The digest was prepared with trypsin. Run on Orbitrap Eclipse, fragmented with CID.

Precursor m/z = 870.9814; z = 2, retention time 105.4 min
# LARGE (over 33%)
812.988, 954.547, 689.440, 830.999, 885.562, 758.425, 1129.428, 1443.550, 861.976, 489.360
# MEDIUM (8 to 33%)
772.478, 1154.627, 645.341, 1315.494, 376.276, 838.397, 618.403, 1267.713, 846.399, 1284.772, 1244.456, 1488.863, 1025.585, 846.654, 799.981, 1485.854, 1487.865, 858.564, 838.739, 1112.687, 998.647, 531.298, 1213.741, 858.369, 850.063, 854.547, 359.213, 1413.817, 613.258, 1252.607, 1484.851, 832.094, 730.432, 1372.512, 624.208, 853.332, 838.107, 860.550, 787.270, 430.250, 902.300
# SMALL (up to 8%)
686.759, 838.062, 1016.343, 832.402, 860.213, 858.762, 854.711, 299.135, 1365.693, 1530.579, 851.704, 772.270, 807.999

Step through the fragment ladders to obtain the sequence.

The precursor, m/z 870.9814 with charge state 2+, has neutral mass 1739.948 Da.

y series, C-terminal residue first, counted from water plus a proton (19.018):
y1 376.276: +357.258 = K(+229.16)
y2 489.360: +113.084 = L/I
y3 618.403: +129.043 = E
y4 689.440: +71.037 = A
Delta (MH+ - last y): 1051.52 = a stretch that the mass alone does not identify

b series, N-terminal residue first, counted from a proton (1.007):
b1 359.213: +358.206 = E with the terminal +229.16
b2 430.250: +71.037 = A
b3 531.298: +101.048 = T
b4 645.341: +114.043 = N
b5 758.425: +113.084 = L/I
b(n) 1252.607: +494.182 = a stretch that the mass alone does not identify
b(n) 1365.693: +113.086 = L/I
Going from the last b ion to the whole peptide (MH+ minus water): 357.25 = K(+229.16)

Given the precursor mass, the b ion at 758.425 and the y ion at 689.440 break bonds that are 294.10 apart: a gap that may be F + M(+15.99), or M + Y (this step gives no order)

Partial sequence: [TMT6plex]-EATNL[294.10 Da]AELK[TMT6plex]. Each L may be isoleucine.

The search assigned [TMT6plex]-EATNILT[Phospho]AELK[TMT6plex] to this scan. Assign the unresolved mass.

- LT[Phospho]: calculated 294.098, observed 294.10
Total: 1739.948 Da calculated, 1739.948 Da from the precursor.

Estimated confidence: 99%
Fragment assignments:
mz,ion
359.213,b1
376.276,y1
430.250,b2
489.360,y2
531.298,b3
618.403,y3
645.341,b4
689.440,y4
730.432,a5
758.425,b5
772.478,y5-H3PO4
861.976,precursor-H2O++
885.562,y6-H3PO4
954.547,b7-H3PO4
998.647,y7-H3PO4
1025.585,b8-H3PO4
1112.687,y8-H3PO4
1154.627,b9-H3PO4
1213.741,y9-H3PO4
1252.607,b9
1267.713,b10-H3PO4
1284.772,y10-H3PO4
1365.693,b10